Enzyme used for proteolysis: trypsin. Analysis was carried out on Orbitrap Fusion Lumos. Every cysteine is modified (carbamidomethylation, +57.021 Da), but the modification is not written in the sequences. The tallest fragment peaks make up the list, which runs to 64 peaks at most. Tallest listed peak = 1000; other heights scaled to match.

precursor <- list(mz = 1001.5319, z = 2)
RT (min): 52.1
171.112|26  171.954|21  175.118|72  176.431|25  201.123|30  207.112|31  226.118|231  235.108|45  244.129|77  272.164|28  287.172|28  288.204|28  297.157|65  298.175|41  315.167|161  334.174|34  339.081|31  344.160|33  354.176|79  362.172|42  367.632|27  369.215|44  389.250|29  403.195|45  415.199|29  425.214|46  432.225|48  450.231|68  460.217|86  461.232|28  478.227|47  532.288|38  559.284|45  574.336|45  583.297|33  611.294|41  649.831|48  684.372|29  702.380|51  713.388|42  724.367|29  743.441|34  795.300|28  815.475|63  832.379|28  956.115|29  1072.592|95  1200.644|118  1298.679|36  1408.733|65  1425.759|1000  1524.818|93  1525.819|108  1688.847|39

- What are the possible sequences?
  GSVAYVPQQAWIQNATLR (99%)

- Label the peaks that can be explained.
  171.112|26 [internal VA]  171.954|21 [?]  175.118|72 [y1]  176.431|25 [?]  201.123|30 [?]  207.112|31 [internal AY-CO]  226.118|231 [b3-H2O]  235.108|45 [internal AY]  244.129|77 [b3]  272.164|28 [?]  287.172|28 [a4]  288.204|28 [y2]  297.157|65 [b4-H2O]  298.175|41 [?]  315.167|161 [b4]  334.174|34 [internal VAY]  339.081|31 [?]  344.160|33 [?]  354.176|79 [internal PQQ]  362.172|42 [?]  367.632|27 [?]  369.215|44 [?]  389.250|29 [y3]  403.195|45 [?]  415.199|29 [?]  425.214|46 [internal PQQA]  432.225|48 [?]  450.231|68 [a5]  460.217|86 [b5-H2O]  461.232|28 [?]  478.227|47 [b5]  532.288|38 [?]  559.284|45 [b6-H2O]  574.336|45 [y5]  583.297|33 [?]  611.294|41 [internal PQQAW]  649.831|48 [?]  684.372|29 [y6-H2O]  702.380|51 [y6]  713.388|42 [y12++]  724.367|29 [?]  743.441|34 [?]  795.300|28 [?]  815.475|63 [y7]  832.379|28 [?]  956.115|29 [?]  1072.592|95 [y9]  1200.644|118 [y10]  1298.679|36 [?]  1408.733|65 [y12-NH3]  1425.759|1000 [y12]  1524.818|93 [y13]  1525.819|108 [y13 isotope]  1688.847|39 [?]

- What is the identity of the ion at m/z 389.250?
  The identity of the m/z 389.250 peak is y3: the last 3 residues (TLR), charge 1+.